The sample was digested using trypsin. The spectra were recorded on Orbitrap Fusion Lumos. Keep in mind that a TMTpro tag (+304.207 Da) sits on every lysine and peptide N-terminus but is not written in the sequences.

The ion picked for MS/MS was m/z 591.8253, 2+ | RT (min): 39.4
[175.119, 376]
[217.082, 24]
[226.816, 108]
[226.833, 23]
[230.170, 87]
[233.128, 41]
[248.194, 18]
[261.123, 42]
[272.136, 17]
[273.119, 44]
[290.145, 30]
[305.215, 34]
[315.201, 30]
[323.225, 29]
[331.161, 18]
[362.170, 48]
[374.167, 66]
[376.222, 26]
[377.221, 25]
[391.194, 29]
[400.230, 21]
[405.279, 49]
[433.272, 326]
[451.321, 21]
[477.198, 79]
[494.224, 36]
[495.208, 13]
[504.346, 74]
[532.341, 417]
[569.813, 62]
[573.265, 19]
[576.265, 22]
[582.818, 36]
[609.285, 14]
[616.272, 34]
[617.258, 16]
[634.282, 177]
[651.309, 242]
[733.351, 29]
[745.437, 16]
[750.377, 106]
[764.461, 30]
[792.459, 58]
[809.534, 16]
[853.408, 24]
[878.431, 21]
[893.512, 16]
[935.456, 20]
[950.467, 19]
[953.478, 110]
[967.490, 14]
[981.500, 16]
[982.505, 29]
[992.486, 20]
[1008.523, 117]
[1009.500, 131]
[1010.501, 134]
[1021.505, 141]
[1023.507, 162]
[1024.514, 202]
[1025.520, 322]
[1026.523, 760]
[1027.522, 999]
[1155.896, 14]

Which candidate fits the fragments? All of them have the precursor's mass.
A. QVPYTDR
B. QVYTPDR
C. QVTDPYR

A fits best. The b and y ions that match come to 10 for A, 8 for B and 6 for C.

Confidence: fairly high, 95%
Peak labels: 175.119: y1, 272.136: y2-H2O, 273.119: y2-NH3, 290.145: y2, 305.215: whole tag, 362.170: int. PYT, 374.167: y3-NH3, 391.194: y3, 405.279: a1, 433.272: b1, 477.198: int. PYTD, 504.346: a2, 532.341: b2, 582.818: parent-H2O 2+, 634.282: y5-NH3, 651.309: y5, 733.351: y6-NH3, 750.377: y6, 764.461: a4, 792.459: b4, 893.512: b5, 1008.523: b6